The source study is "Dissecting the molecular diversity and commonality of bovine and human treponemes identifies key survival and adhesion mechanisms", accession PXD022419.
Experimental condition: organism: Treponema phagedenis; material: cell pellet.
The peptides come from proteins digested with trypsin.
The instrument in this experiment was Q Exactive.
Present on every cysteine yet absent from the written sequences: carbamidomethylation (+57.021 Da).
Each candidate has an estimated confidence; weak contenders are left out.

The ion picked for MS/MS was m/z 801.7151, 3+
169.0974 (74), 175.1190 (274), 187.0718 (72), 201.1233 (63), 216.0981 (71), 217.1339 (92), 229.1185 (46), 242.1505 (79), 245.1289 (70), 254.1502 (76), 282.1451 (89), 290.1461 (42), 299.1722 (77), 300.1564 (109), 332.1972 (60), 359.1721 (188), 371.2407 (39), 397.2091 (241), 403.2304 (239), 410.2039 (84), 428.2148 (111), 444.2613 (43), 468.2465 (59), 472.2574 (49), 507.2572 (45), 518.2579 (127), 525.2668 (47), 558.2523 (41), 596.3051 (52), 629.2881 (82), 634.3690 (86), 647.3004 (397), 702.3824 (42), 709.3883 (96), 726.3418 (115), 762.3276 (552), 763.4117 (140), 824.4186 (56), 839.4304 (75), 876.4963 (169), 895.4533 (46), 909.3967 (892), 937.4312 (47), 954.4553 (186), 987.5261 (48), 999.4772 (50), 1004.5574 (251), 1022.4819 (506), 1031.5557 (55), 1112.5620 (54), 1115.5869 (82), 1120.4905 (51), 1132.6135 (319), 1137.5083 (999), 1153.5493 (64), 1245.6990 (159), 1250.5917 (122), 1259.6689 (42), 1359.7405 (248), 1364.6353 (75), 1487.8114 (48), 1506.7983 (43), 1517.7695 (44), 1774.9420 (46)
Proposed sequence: EGLQPALDAGSNIDLFDEDIDR 99%
Mods: none
Theoretical neutral mass: 2402.1238 Da
Precursor mass error: -0.1 ppm
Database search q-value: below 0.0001
Measured neutral mass: 2402.123 Da
Residues the ladder does not order: E1-G2
Matched peaks: 175.1190 = y1, 290.1461 = y2, 403.2304 = y3, 518.2579 = y4, 647.3004 = y5, 762.3276 = y6, 909.3967 = y7, 1022.4819 = y8, 1137.5083 = y9, 1250.5917 = y10, 1364.6353 = y11, 726.3418 = y12++, 187.0718 = b2, 300.1564 = b3, 428.2148 = b4, 525.2668 = b5, 596.3051 = b6, 709.3883 = b7, 824.4186 = b8, 895.4533 = b9, 1153.5493 = b12, 629.2881 = y5-H2O, 1120.4905 = y9-NH3, 282.1451 = b3-H2O, 410.2039 = b4-H2O, 507.2572 = b5-H2O, 169.0974 = internal PA, 201.1233 = internal LD-CO, 216.0981 = internal AGS, 229.1185 = internal LD, 242.1505 = internal LQ, 299.1722 = internal GLQ, 397.2091 = internal PALD, 468.2465 = internal PALDA